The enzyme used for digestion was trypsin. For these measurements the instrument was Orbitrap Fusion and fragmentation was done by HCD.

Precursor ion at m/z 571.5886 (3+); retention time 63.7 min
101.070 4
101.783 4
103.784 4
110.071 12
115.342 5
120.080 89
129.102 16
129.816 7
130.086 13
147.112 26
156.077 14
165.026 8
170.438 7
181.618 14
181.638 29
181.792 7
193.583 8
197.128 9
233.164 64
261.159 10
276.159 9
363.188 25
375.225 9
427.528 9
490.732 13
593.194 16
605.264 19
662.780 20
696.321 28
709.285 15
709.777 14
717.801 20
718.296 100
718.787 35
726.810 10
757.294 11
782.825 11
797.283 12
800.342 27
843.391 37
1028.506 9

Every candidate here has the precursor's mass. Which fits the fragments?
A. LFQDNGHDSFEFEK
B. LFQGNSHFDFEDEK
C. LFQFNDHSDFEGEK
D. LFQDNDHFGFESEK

D fits best.

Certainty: 0.99
Peak labels: 147.11: y1 | 276.16: y2 | 363.19: y3 | 696.32: y6 | 843.39: y7 | 490.73: y8 2+ | 605.26: y10 2+ | 662.78: y11 2+ | 726.81: y12 2+ | 800.34: y13 2+ | 261.16: b2 | 129.10: y1-H2O | 130.09: y1-NH3 | 717.80: y12-H2O 2+ | 718.30: y12-NH3 2+ | 233.16: a2 | 101.07: Q immonium | 110.07: H immonium | 120.08: F immonium